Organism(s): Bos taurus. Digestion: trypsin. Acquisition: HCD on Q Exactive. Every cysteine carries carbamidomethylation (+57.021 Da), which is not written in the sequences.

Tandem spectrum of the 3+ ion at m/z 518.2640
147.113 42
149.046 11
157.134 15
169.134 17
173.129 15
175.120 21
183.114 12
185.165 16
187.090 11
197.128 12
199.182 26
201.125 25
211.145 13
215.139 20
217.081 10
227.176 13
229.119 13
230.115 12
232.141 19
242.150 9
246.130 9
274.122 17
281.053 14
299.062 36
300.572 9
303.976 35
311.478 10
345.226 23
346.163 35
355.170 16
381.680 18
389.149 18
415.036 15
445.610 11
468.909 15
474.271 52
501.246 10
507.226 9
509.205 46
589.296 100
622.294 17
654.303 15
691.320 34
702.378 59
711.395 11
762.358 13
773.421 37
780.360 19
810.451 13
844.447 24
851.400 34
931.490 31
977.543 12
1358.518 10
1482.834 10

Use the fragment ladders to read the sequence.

With m/z 518.2640 and charge 3+, the precursor has a neutral mass of 1551.770 Da.

y fragments, read from the C-terminus, starting with one water and one proton (19.018):
y1 175.120: +156.102 = R
y2 232.141: +57.021 = G
y3 345.226: +113.085 = L/I
y4 474.271: +129.045 = E
y5 589.296: +115.025 = D
y6 702.378: +113.082 = L/I
y7 773.421: +71.043 = A
y8 844.447: +71.026 = A
y9 931.490: +87.043 = S
Subtracting the last y ion from MH+: 621.29 = an unread stretch

Start at 1.007 (a proton) and follow the b series from the N-terminus:
b? 509.205: +508.198 = an unread stretch
b? 622.294: +113.089 = L/I
b? 780.360: +158.066 = perhaps A + S, or G + T (order unknown)
b? 851.400: +71.040 = A

From these steps alone: (508.198 Da)LSAALDELGR. L = Leu or Ile.

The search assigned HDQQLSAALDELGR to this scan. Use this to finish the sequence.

HDQQ weighs 508.203, for the gap of 508.198.
Total: 1551.764 Da calculated, 1551.770 Da from the precursor.

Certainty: confident, 99%
Matched peaks: 589.296 = y5, 702.378 = y6, 474.271 = y4, 509.205 = b4, 773.421 = y7, 346.163 = b6-H2O(2+), 691.320 = b6-H2O, 851.400 = b8, 931.490 = y9, 201.125 = LS internal, 844.447 = y8, 345.226 = y3, 175.120 = y1, 232.141 = y2, 780.360 = b7, 381.680 = b7-H2O(2+), 622.294 = b5, 355.170 = b6(2+), 173.129 = LS-CO internal, 762.358 = b7-H2O, 229.119 = LD internal, 230.115 = SAA internal, 183.114 = LS-H2O internal, 242.150 = QL internal